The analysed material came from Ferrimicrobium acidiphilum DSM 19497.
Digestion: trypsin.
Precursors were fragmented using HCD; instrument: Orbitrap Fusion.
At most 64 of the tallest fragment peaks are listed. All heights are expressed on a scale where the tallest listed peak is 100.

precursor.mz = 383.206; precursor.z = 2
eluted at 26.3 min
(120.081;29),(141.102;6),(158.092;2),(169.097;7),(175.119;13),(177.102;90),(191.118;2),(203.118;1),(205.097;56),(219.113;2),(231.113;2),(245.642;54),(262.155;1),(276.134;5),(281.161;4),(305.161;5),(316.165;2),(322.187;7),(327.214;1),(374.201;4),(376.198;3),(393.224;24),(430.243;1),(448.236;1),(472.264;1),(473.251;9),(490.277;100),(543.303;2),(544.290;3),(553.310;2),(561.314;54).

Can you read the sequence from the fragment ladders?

A precursor at m/z 383.206 with charge 2+ means a neutral mass of 764.397 Da.

y series, C-terminal residue first, counted from water plus a proton (19.018):
y1 175.119: +156.101 = R
y2 322.187: +147.068 = F
y3 393.224: +71.037 = A
y4 490.277: +97.053 = P
y5 561.314: +71.037 = A
The gap from the last y ion to the whole peptide (MH+) is 204.09, which corresponds to a gap that could be F + G

b ions: N-terminus first, starting mass one proton (1.007):
b2 205.097: +204.090 = a gap that could be F + G
b3 276.134: +71.037 = A

What the steps support is [204.090 Da]APAFR; they leave the rest open.

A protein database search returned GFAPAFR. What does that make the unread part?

GF weighs 204.090, for the gap of 204.090.
Its calculated mass is 764.397 Da, and the precursor gives 764.397.

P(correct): 0.99
Fragment annotation: 120.081 [imm(F)], 141.102 [AP-CO internal], 158.092 [y1-NH3], 169.097 [AP internal], 175.119 [y1], 177.102 [a2], 191.118 [FA-CO internal], 205.097 [b2], 219.113 [FA internal], 245.642 [y4++], 276.134 [b3], 281.161 [y5++], 305.161 [y2-NH3], 316.165 [FAP internal], 322.187 [y2], 374.201 [p-H2O++], 376.198 [y3-NH3], 393.224 [y3], 472.264 [y4-H2O], 473.251 [y4-NH3], 490.277 [y4], 544.290 [y5-NH3], 561.314 [y5]